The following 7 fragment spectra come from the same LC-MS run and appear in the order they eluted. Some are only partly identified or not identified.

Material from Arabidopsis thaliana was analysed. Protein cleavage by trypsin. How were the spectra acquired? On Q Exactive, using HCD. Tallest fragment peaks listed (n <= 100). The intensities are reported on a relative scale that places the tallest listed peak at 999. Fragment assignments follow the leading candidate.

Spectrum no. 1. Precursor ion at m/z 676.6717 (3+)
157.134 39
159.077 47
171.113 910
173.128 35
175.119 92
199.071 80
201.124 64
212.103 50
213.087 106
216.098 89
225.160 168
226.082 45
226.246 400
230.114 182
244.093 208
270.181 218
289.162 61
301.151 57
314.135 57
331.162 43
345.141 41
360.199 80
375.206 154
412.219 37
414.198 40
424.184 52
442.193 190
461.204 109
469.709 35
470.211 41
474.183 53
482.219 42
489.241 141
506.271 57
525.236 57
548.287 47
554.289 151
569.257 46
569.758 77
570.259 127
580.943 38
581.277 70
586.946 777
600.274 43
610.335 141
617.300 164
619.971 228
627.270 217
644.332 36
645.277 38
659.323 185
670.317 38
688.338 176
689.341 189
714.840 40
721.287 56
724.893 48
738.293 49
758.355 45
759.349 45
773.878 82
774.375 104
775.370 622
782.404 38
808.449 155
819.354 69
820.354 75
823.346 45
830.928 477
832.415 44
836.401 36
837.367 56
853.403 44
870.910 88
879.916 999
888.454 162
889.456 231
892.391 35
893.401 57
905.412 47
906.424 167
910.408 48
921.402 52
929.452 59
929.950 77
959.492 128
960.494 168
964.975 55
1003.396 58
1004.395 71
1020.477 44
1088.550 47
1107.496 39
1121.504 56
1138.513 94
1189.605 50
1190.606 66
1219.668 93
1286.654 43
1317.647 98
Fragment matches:
375.206 y3
906.424 y7
1020.477 y8
1107.496 y9
1317.647 y11
659.323 y11 2+
773.878 y13 2+
879.916 y15 2+
586.946 y15 3+
929.452 y16 2+
619.971 y16 3+
964.975 y17 2+
171.113 b2
270.181 b3
808.449 y7-H3PO4
1219.668 y11-H3PO4
610.335 y11-H3PO4 2+
714.840 y12-NH3 2+
724.893 y13-H3PO4 2+
782.404 y14-H3PO4 2+
830.928 y15-H3PO4 2+
870.910 y15-H2O 2+
314.135 PDT internal
412.219 PLSN internal
442.193 PDTQ internal
774.375 y13 2+ M+1
929.950 y16 2+ M+1
Rank 1: VAVPDTQPLSNPPRT(+79.97)PMK (99%)
Molecular formula: C85H143N24O29PS
Bond coverage: 9 of 17
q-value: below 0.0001
Residues whose order the peaks leave open: P4-D5, T6-Q7, P8-L9, P12-T15, P16-K18
Probably co-isolated: NETEYTVTQAISAQEANR (3+), giving y1 175.119, b2 244.093, y2 289.162, b3 345.141, y3 360.199, b4 474.183, y4 489.241, y5 617.300, y6 688.338, b6 738.293, y7 775.370, b7 837.367, y8 888.454, y9 959.492

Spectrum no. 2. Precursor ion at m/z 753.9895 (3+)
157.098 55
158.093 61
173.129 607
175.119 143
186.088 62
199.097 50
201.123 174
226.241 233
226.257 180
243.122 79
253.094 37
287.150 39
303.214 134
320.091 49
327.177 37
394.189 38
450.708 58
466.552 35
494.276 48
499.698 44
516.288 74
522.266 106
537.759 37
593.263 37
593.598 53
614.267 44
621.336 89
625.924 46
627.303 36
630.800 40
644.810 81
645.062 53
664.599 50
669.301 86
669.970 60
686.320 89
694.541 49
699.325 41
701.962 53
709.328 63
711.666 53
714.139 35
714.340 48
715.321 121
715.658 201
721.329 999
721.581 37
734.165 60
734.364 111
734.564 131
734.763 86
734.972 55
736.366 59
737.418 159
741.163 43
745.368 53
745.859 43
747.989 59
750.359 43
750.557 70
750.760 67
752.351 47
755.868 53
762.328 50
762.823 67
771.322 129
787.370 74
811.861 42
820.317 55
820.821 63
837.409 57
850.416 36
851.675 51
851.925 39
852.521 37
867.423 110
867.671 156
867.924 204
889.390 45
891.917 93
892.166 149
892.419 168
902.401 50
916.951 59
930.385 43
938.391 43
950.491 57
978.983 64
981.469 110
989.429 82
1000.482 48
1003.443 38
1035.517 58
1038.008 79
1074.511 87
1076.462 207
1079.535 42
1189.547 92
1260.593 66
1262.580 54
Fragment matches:
175.119 y1
303.214 y2
614.267 y5
499.698 y8 2+
820.317 y13 2+
701.962 y17 3+
157.098 b2
522.266 b5
621.336 b6
837.409 b8
1000.482 b9
1262.580 b11
158.093 y1-NH3
516.288 y5-H3PO4
327.177 y6-H3PO4 2+
450.708 y8-H3PO4 2+
771.322 y13-H3PO4 2+
889.390 y15-H3PO4 2+
1003.443 y17-H3PO4 2+
930.385 b17-H3PO4 2+
494.276 a5
721.329 p-H3PO4 3+
747.989 p-H2O 3+
820.821 y13 2+ M+1
Rank 1: GVLDHVSEYFDC(+57.02)SHGSS(+79.97)KR (70%); GVLDHVSEYFDC(+57.02)SHGS(+79.97)SKR (25%)
Too few site-determining ions to place the modification firmly.

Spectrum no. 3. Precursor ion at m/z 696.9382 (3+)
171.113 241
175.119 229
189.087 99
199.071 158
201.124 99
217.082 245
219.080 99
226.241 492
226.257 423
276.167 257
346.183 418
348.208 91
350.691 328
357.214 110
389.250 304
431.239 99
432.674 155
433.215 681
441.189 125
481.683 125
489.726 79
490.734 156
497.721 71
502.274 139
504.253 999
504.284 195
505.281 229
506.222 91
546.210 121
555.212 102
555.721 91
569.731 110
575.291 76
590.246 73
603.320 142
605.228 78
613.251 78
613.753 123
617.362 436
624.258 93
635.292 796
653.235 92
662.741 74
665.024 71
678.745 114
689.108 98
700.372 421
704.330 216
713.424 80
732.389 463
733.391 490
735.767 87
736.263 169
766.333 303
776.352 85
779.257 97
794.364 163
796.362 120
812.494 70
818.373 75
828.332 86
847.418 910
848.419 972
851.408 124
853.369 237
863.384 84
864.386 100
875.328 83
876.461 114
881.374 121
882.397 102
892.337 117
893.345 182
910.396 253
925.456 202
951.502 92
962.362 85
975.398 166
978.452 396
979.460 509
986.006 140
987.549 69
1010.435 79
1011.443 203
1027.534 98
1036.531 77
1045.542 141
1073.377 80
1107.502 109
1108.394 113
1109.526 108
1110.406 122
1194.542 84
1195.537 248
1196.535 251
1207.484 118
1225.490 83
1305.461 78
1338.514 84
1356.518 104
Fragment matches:
175.119 y1
346.183 y4
433.215 y5
504.253 y6
635.292 y7
766.333 y8
853.369 y9
1073.377 b9
828.332 b8-H3PO4
975.398 b9-H3PO4
569.731 b10-H3PO4 2+
1225.490 b11-H3PO4
1305.461 b11-H2O
613.251 b11-H3PO4 2+
653.235 b11-H2O 2+
Rank 1: GSS(+79.97)FNHTDFYSMMASGGGR (40%); GS(+79.97)SFNHTDFYSMMASGGGR (30%); GSSFNHT(+79.97)DFYSMMASGGGR (30%)
Too few site-determining ions to place the modification firmly.

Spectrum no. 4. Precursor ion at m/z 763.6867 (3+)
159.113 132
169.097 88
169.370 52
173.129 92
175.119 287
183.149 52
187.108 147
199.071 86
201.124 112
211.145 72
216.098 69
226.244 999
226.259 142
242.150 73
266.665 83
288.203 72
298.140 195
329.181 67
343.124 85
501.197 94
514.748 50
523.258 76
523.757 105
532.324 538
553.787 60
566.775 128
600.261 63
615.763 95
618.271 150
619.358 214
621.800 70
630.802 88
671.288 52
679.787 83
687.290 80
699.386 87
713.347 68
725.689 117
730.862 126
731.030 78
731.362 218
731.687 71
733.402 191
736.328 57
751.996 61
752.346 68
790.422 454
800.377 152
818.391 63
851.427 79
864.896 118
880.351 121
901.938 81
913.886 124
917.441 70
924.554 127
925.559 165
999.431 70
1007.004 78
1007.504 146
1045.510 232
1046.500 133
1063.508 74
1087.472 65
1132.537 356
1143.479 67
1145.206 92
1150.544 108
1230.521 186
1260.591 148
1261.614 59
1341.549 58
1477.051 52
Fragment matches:
175.119 y1
288.203 y2
532.324 y4
266.665 y4 2+
619.358 y5
733.402 y6
790.422 y7
1143.479 y10
1230.521 y11
615.763 y11 2+
679.787 y12 2+
736.328 y13 2+
187.108 b2
618.271 b7
731.362 b8
818.391 b9
1045.510 y10-H3PO4
523.258 y10-H3PO4 2+
1132.537 y11-H3PO4
566.775 y11-H3PO4 2+
1260.591 y12-H3PO4
1341.549 y12-NH3
630.802 y12-H3PO4 2+
730.862 y14-H3PO4 2+
851.427 y17-H3PO4 2+
1046.500 y21-H3PO4 2+
169.097 b2-H2O
298.140 b3-H2O
600.261 b7-H2O
713.347 b8-H2O
800.377 b9-H2O
159.113 a2
731.030 p-H3PO4 3+
173.129 LS-CO internal
201.124 LS internal
216.098 QS internal
242.150 LQ internal
329.181 SLQ internal
Rank 1: VSESSGALSLQSGS(+79.97)EGNSPFIR (98%)
Molecular formula: C92H150N27O39P
Bond coverage: 13 of 21
Residues whose order the peaks leave open: V1-S2, E3-A7, G13-E15, P19-F20

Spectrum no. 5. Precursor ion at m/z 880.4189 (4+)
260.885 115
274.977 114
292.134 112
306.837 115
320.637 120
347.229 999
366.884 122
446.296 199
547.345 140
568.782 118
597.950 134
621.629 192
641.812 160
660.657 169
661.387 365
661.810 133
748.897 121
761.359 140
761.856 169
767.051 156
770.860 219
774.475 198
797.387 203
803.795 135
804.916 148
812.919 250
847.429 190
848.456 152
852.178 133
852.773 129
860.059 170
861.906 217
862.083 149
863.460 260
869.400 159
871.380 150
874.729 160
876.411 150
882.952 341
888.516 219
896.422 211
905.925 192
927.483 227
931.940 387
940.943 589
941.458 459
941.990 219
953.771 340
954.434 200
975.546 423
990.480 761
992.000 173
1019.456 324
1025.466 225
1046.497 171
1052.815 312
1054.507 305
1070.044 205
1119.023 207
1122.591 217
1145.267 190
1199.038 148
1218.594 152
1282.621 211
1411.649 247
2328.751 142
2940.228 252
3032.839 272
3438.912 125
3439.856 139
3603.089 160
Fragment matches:
347.229 y3
446.296 y4
547.345 y5
661.387 y6
774.475 y7
888.516 y8
975.546 y9
1122.591 y10
1282.621 y11
641.812 y11 2+
1411.649 y12
661.810 b12 2+
761.856 b14 2+
797.387 b15 2+
861.906 b16 2+
940.943 b18 2+
990.480 b19 2+
660.657 b19 3+
1054.507 b20 2+
1119.023 b21 2+
1199.038 b22 2+
761.359 y13-H2O 2+
954.434 y17-H2O 2+
1046.497 y19-H2O 2+
812.919 b16-H3PO4 2+
896.422 b17-H2O 2+
931.940 b18-H2O 2+
1070.044 b21-H3PO4 2+
Rank 1: SS(+79.97)PPPEKPTAHLSLAESAVQEC(+57.02)M(+15.99)SNINTVISK (75%); SSPPPEKPT(+79.97)AHLSLAESAVQEC(+57.02)M(+15.99)SNINTVISK (15%); S(+79.97)SPPPEKPTAHLSLAESAVQEC(+57.02)M(+15.99)SNINTVISK (5%)
Too few site-determining ions to place the modification firmly.

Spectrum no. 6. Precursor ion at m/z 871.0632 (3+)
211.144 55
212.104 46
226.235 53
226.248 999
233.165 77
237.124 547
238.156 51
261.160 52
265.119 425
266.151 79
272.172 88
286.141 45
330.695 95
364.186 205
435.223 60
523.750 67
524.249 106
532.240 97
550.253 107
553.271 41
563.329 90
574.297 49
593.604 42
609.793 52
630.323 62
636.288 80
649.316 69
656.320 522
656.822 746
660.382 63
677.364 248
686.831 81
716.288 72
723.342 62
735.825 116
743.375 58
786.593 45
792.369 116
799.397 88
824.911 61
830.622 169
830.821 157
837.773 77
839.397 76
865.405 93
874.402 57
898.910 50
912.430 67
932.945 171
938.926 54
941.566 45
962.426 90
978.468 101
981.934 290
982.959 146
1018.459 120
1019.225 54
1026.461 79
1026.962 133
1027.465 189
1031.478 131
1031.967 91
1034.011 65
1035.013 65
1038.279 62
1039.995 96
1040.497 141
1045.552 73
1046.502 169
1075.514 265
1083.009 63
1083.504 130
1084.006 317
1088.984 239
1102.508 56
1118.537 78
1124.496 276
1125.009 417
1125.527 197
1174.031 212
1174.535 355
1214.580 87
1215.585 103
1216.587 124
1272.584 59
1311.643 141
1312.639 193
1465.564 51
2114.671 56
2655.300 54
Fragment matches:
677.364 y5
1045.552 y8
735.825 y12 2+
792.369 y13 2+
981.934 y16 2+
1031.478 y17 2+
1088.984 y18 2+
1124.496 y19 2+
1174.031 y20 2+
265.119 b2
364.186 b3
435.223 b4
550.253 b5
649.316 b6
865.405 b8
686.831 y12-H3PO4 2+
743.375 y13-H3PO4 2+
824.911 y14-H3PO4 2+
932.945 y16-H3PO4 2+
1039.995 y18-H3PO4 2+
1075.514 y19-H3PO4 2+
532.240 b5-H2O
237.124 a2
286.141 VAD internal
1040.497 y18-H3PO4 2+ M+1
1174.535 y20 2+ M+1
Rank 1: TYVADVSEYLGSNS(+79.97)PRDPYLER (70%); TYVADVSEYLGS(+79.97)NSPRDPYLER (15%)
Too few site-determining ions to place the modification firmly.

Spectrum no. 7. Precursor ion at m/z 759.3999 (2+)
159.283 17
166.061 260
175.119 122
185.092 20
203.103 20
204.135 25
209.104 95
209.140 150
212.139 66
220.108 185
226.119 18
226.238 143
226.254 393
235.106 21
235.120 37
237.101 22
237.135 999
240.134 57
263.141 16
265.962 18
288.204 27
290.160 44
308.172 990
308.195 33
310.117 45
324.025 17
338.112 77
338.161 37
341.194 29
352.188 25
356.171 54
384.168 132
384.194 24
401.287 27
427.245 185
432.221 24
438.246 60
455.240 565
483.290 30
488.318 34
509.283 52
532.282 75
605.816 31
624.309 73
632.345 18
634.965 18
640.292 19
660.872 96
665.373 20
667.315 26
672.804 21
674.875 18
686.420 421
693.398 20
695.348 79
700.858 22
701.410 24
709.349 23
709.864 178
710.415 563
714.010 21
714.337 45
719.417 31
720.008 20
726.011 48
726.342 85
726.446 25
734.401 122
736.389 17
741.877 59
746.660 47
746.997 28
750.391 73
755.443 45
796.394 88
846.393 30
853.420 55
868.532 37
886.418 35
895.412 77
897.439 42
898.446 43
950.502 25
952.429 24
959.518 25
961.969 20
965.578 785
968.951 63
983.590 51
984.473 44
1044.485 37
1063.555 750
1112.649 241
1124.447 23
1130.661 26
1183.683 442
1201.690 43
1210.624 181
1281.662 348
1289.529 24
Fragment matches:
175.119 y1
288.204 y2
401.287 y3
488.318 y4
686.420 y6
853.420 y7
1063.555 y9
532.282 y9 2+
1210.624 y10
605.816 y10 2+
1281.662 y11
709.864 y12 2+
237.135 b2
308.172 b3
455.240 b4
665.373 b6
755.443 y7-H3PO4
868.532 y8-H3PO4
965.578 y9-H3PO4
483.290 y9-H3PO4 2+
1112.649 y10-H3PO4
1183.683 y11-H3PO4
660.872 y12-H3PO4 2+
700.858 y12-H2O 2+
290.160 b3-H2O
734.401 b7-H3PO4
209.140 a2
427.245 a4
710.415 p-H3PO4 2+
750.391 p-H2O 2+
209.104 HA internal
356.171 HAF internal
Rank 1: VHAFPLS(+79.97)PTSLLR (99%)
Molecular formula: C67H109N18O20P
Bond coverage: 10 of 12
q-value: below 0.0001
Residues whose order the peaks leave open: P5-L6, P8-T9